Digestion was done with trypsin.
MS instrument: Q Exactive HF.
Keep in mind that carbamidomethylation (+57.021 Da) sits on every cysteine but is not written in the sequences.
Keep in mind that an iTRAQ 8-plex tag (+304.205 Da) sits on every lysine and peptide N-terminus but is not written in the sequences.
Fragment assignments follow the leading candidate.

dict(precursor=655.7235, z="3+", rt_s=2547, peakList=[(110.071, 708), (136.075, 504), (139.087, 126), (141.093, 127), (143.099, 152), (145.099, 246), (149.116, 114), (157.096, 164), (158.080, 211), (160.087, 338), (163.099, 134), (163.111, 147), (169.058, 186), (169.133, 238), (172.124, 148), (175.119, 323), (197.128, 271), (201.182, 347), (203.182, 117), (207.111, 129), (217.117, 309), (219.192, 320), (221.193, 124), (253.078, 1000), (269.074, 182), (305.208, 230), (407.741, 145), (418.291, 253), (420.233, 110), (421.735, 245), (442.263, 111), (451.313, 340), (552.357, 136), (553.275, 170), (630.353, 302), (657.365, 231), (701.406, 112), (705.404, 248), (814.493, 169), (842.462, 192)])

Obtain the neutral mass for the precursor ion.
It comes to 1964.149 Da, via (m/z − 1.00728) × 3.

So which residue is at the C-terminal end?
K, lysine.

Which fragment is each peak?
y1 (451.31), y3 (701.41), y4 (814.49), b1 (418.29), b4 (705.40), b5 (842.46), b5^2 (421.74), immonium H (110.07), immonium Y (136.08)

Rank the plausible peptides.
LATDHIPVLYSK
Reliability: 0.99

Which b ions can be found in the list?
b1, b4 and b5.

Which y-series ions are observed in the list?
y1, y3 and y4.

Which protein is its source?
glutamine--fructose-6-phosphate transaminase (isomerizing) (C7M84_025573, A0A423TXW9), residues 173 to 184.